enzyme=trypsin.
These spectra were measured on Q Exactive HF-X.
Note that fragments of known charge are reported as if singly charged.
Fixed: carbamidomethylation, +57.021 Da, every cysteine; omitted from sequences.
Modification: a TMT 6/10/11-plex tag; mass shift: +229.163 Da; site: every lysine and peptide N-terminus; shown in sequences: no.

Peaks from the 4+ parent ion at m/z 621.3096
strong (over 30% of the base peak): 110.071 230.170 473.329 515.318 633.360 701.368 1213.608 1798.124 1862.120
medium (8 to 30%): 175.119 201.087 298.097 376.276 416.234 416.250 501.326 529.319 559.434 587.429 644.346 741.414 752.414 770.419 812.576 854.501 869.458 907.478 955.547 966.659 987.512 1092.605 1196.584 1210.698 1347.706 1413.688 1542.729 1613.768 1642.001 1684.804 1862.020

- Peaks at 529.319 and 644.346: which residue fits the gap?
  The distance between the peaks is 115.027, which fits the residue mass of aspartate (D), 115.027.

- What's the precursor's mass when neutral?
  By the relation M = (m/z − 1.00728) × 4, M is 2481.209 Da.

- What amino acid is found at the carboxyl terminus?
  The residue is arginine (R).

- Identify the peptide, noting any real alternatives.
  DALDGPAAEAEPEHSFDGLRR
Assignment confidence: confident
Not ruled out: -

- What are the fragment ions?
  - 110.071: imm(H)
- 175.119: y1+
- 230.170: intact tag
- 416.234: b2+
- 501.326: y4+
- 529.319: b3+
- 644.346: b4+
- 701.368: b5+
- 869.458: b7+
- 987.512: y8+
- 1196.584: y10-NH3+
- 1213.608: y10+
- 1413.688: y12+
- 1542.729: y13+
- 1613.768: y14+
- 1684.804: y15+